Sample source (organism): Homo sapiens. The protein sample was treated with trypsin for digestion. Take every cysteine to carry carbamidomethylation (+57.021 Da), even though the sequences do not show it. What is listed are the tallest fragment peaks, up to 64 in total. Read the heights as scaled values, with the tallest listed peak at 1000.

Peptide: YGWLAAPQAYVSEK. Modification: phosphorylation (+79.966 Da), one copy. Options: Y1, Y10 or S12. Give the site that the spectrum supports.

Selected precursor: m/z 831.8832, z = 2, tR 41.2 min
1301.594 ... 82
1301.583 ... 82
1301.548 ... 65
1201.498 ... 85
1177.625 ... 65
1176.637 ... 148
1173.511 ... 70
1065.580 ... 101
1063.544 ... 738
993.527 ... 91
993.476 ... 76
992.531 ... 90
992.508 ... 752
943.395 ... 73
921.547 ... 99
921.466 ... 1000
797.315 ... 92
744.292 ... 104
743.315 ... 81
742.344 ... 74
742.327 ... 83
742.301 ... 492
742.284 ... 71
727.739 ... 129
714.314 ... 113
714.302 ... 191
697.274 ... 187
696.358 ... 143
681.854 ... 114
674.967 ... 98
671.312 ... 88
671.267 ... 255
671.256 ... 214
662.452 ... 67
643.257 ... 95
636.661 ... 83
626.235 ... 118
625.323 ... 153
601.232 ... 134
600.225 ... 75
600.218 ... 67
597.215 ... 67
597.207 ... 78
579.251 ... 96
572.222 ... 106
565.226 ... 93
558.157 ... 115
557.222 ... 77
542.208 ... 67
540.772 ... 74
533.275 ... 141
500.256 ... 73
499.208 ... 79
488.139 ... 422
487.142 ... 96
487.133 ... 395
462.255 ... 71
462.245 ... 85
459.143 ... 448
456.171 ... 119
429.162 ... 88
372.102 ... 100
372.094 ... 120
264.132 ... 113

Localization to Y1 is in line with y8+ at 921.466, y9+ at 992.508 and y10+ at 1063.544; localization to Y10 is not. Y1 fits y8+ at 921.466, y9+ at 992.508 and y10+ at 1063.544; the alternative, S12, fails to. The peptide is Y[+79.9663]GWLAAPQAYVSEK, with the modification on Y1.

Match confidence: 0.99
Peak labels: a3+ = 459.14; y4+ = 462.26; b3+ = 487.14; b4+ = 600.23; y5+ = 625.32; b5+ = 671.26; y12++ = 681.85; y6+ = 696.36; a6+ = 714.30; b6+ = 742.30; y8+ = 921.47; y9+ = 992.51; y10+ = 1063.54; a10+ = 1173.51; y11+ = 1176.64; b10+ = 1201.50